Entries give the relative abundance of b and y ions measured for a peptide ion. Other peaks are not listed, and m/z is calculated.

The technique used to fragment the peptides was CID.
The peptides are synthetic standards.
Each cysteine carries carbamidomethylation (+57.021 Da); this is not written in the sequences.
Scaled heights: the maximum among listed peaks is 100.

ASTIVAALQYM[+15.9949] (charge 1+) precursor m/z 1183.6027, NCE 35
457.175;5 <y3>
472.277;2 <b5>
543.314;4 <b6>
570.259;18 <y4>
614.351;16 <b7>
641.296;18 <y5>
712.333;23 <y6>
727.435;36 <b8>
811.402;14 <y7>
855.493;37 <b9>
924.486;4 <y8>
1018.557;100 <b10>
1025.534;2 <y9>
1112.566;5 <y10>

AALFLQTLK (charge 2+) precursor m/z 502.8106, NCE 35
256.166;23 <b3>
260.197;4 <y2>
361.245;15 <y3>
375.231;13 <y6++>
403.234;20 <b4>
431.773;100 <y7++>
467.292;5 <y8++>
489.303;31 <y4>
516.318;13 <b5>
602.387;56 <y5>
644.377;12 <b6>
745.424;4 <b7>
749.456;80 <y6>
858.508;9 <b8>
862.540;38 <y7>
933.577;1 <y8>

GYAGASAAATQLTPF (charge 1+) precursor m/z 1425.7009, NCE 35
649.294;1 <b8>
706.377;1 <y6>
720.331;3 <b9>
777.414;1 <y7>
821.379;5 <b10>
949.437;12 <b11>
1006.520;3 <y10>
1062.521;64 <b12>
1134.579;1 <y12>
1163.569;100 <b13>
1205.616;3 <y13>
1260.622;3 <b14>

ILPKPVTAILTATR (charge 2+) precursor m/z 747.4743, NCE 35
227.175;2 <b2>
347.204;1 <y3>
448.251;3 <y4>
521.816;8 <y10++>
561.336;4 <y5>
585.864;5 <y11++>
634.390;100 <y12++>
648.444;6 <b6>
660.419;1 <b13++>
674.420;4 <y6>
690.932;6 <y13++>
820.529;2 <b8>
846.504;6 <y8>
945.573;2 <y9>
1042.625;99 <y10>
1170.720;3 <y11>
1267.773;11 <y12>

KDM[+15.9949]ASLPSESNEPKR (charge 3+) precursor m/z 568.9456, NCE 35
175.119;13 <y1>
200.637;6 <y3++>
244.129;6 <b2>
303.214;5 <y2>
322.180;6 <y5++>
331.663;5 <b6++>
365.696;33 <y6++>
380.189;6 <b7++>
391.165;6 <b3>
400.267;68 <y3>
423.705;6 <b8++>
430.217;16 <y7++>
462.202;5 <b4>
473.733;10 <y8++>
488.226;10 <b9++>
522.259;83 <y9++>
529.309;35 <y4>
531.742;19 <b10++>
549.234;27 <b5>
578.801;6 <y10++>
588.764;3 <b11++>
622.318;17 <y11++>
643.352;33 <y5>
653.285;19 <b12++>
657.836;16 <y12++>
662.318;100 <b6>
701.811;8 <b13++>
730.384;67 <y6>
731.354;52 <y13++>
759.371;5 <b7>
765.859;10 <b14++>
788.867;84 <y14++>
846.403;10 <b8>
859.427;16 <y7>
946.459;21 <y8>
975.445;17 <b9>
1043.512;33 <y9>
1062.477;3 <b10>
1156.596;2 <y10>
1176.520;2 <b11>
1305.563;3 <b12>

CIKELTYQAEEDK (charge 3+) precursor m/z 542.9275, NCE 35
262.140;12 <y2>
274.122;6 <b2>
296.135;2 <y5++>
322.675;2 <b5++>
360.164;15 <y6++>
373.199;16 <b6++>
391.182;8 <y3>
402.217;2 <b3>
441.696;54 <y7++>
454.731;29 <b7++>
492.219;7 <y8++>
518.760;96 <b8++>
520.225;38 <y4>
531.260;41 <b4>
554.279;12 <b9++>
591.262;100 <y5>
618.800;7 <b10++>
644.344;10 <b5>
677.330;18 <y11++>
683.321;12 <b11++>
719.321;63 <y6>
733.872;1 <y12++>
740.835;7 <b12++>
745.391;39 <b6>
882.384;19 <y7>
908.455;15 <b7>
983.432;1 <y8>

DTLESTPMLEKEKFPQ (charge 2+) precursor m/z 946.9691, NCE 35
330.166;3 <b3>
391.198;24 <y3>
459.209;10 <b4>
509.782;2 <y8++>
519.293;10 <y4>
546.241;2 <b5>
575.302;1 <y9++>
623.829;9 <y10++>
647.288;6 <b6>
648.335;10 <y5>
674.352;6 <y11++>
687.826;2 <b12++>
717.869;22 <y12++>
744.341;3 <b7>
751.874;4 <b13++>
776.430;34 <y6>
782.390;14 <y13++>
825.408;57 <b14++>
838.932;20 <y14++>
873.935;45 <b15++>
875.382;14 <b8>
889.456;64 <y15++>
905.473;22 <y7>
988.466;5 <b9>
1018.557;10 <y8>
1117.508;6 <b10>
1149.597;4 <y9>
1245.603;4 <b11>
1246.650;100 <y10>
1347.698;12 <y11>
1374.646;13 <b12>
1434.730;11 <y12>
1502.741;39 <b13>
1563.772;3 <y13>
1649.809;70 <b14>

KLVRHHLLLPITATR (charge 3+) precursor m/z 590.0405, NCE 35
175.119;4 <y1>
276.167;2 <y2>
317.711;1 <b5++>
329.698;11 <y6++>
341.255;1 <b3>
347.204;4 <y3>
386.240;11 <y7++>
442.783;34 <y8++>
448.251;11 <y4>
497.356;5 <b4>
499.325;42 <y9++>
555.867;85 <b9++>
561.336;15 <y5>
567.853;23 <y10++>
604.393;4 <b10++>
634.415;6 <b5>
636.383;7 <y11++>
658.388;100 <y6>
660.935;6 <b11++>
711.459;3 <b12++>
714.433;4 <y12++>
763.968;9 <y13++>
771.474;29 <y7>
797.501;10 <b14++>
820.510;17 <y14++>
884.558;26 <y8>
997.640;5 <y9>
1110.726;4 <b9>

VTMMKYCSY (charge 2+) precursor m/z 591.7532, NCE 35
182.081;8 <y1>
201.123;19 <b2>
269.113;21 <y2>
332.164;7 <b3>
429.144;7 <y3>
457.700;2 <b7++>
463.204;14 <b4>
491.695;68 <y7++>
501.216;7 <b8++>
542.219;16 <y8++>
720.302;35 <y5>
754.363;8 <b6>
851.343;45 <y6>
914.393;29 <b7>
982.383;100 <y7>
1001.425;25 <b8>
1083.431;10 <y8>

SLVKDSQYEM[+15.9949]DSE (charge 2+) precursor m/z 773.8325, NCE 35
235.092;5 <y2>
300.192;9 <b3>
315.676;4 <b6++>
350.119;15 <y3>
428.287;5 <b4>
461.237;18 <b8++>
497.155;33 <y4>
525.759;3 <b9++>
543.314;15 <b5>
599.276;10 <b10++>
624.240;8 <y10++>
626.197;46 <y5>
630.346;20 <b6>
656.790;20 <b11++>
673.774;67 <y11++>
700.306;84 <b12++>
730.316;10 <y12++>
758.404;80 <b7>
789.261;58 <y6>
917.319;14 <y7>
921.468;100 <b8>
1004.351;15 <y8>
1050.510;77 <b9>
1119.378;24 <y9>
1197.546;38 <b10>
1247.473;24 <y10>
1312.573;28 <b11>
1346.542;10 <y11>
1399.605;4 <b12>

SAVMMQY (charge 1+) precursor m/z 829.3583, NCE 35
258.145;5 <b3>
310.140;10 <y2>
389.185;16 <b4>
441.180;20 <y3>
520.226;58 <b5>
572.221;26 <y4>
648.284;100 <b6>
671.289;17 <y5>